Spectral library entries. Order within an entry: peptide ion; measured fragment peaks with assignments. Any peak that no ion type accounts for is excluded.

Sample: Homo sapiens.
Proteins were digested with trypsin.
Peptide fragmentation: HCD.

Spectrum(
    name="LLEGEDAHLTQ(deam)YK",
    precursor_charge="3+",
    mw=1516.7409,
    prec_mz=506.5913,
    moz=[110.072, 129.103, 130.087, 136.076, 147.114, 159.077, 169.062, 187.072, 197.129, 199.181, 209.104, 215.140, 227.176, 243.136, 251.151, 292.167, 300.157, 302.100, 310.178, 431.141, 431.230, 439.222, 488.743, 540.270, 581.775, 637.292, 646.297, 653.356, 702.838, 790.411, 861.451, 976.477, 1144.536, 1162.540],
    int=[15, 40, 23, 34, 37, 6, 6, 8, 3, 100, 3, 22, 29, 12, 3, 5, 2, 3, 55, 3, 8, 7, 8, 23, 36, 44, 30, 24, 13, 25, 10, 13, 3, 12],
    label=["imm(H)", "y1-H2O", "y1-NH3", "imm(Y)", "y1", "int. EG-CO", "int. EG-H2O", "int. EG", "int. LT-H2O", "a2", "int. AH", "int. LT", "b2", "int. LE", "int. HL", "y2-H2O", "int. LEG", "int. GED", "y2", "int. EGED", "y7(2+)", "y3", "y8(2+)", "y4", "y10(2+)", "y11-H2O(2+)", "y11(2+)", "y5", "y12(2+)", "y6", "y7", "y8", "y10-H2O", "y10"]
)
Assignment confidence: 99%

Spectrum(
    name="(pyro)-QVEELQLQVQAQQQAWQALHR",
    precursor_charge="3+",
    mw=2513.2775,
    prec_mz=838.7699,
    moz=[175.119, 183.113, 200.103, 200.139, 211.108, 228.135, 241.082, 242.150, 257.124, 259.093, 295.151, 312.181, 328.163, 340.150, 341.218, 354.167, 355.235, 356.193, 370.210, 372.176, 425.262, 427.229, 441.197, 451.183, 469.193, 496.301, 554.285, 564.267, 569.301, 582.278, 607.339, 624.360, 624.818, 633.332, 668.848, 669.351, 710.338, 724.367, 732.876, 733.379, 773.904, 774.407, 782.410, 810.440, 823.418, 846.439, 881.476, 894.472, 902.983, 958.504, 967.010, 967.514, 1009.538, 1015.048, 1023.550, 1024.059, 1120.577, 1137.592, 1248.625, 1265.649, 1336.692, 1464.746, 1465.742, 1563.811],
    int=[22, 24, 5, 4, 32, 8, 43, 28, 4, 88, 2, 25, 7, 59, 5, 7, 2, 4, 8, 9, 17, 3, 9, 10, 100, 25, 7, 5, 2, 34, 2, 22, 6, 5, 14, 16, 7, 22, 17, 18, 2, 2, 36, 27, 13, 30, 27, 6, 54, 35, 26, 34, 20, 2, 11, 16, 4, 23, 2, 17, 21, 11, 12, 5],
    label=["y1", "a2", "int. QA", "int. QV-CO", "b2", "int. QV", "int. EE-H2O", "int. LQ", "int. QQ", "int. EE", "y2-NH3", "y2", "int. QAQ", "b3", "int. LQV", "int. EEL-H2O", "int. LQL", "int. QVQ", "int. QLQ", "int. EEL", "y3", "int. QVQA", "a4", "b4-H2O", "b4", "y4", "a5", "b5-H2O", "y9(2+)", "b5", "y5-NH3", "y5", "y10-NH3(2+)", "y10(2+)", "y11(2+)", "y11(2+)+i", "b6", "y12-NH3(2+)", "y12(2+)", "y12(2+)+i", "y13-NH3(2+)", "y13-NH3(2+)+i", "y13(2+)", "y6", "b7", "y14(2+)", "y7", "y15-NH3(2+)", "y15(2+)", "y16-NH3(2+)", "y16(2+)", "y16(2+)+i", "y8", "y17-NH3(2+)", "y17(2+)", "y17(2+)+i", "y9-NH3", "y9", "y10-NH3", "y10", "y11", "y12", "y12+i", "y13"]
)
Assignment confidence: 99%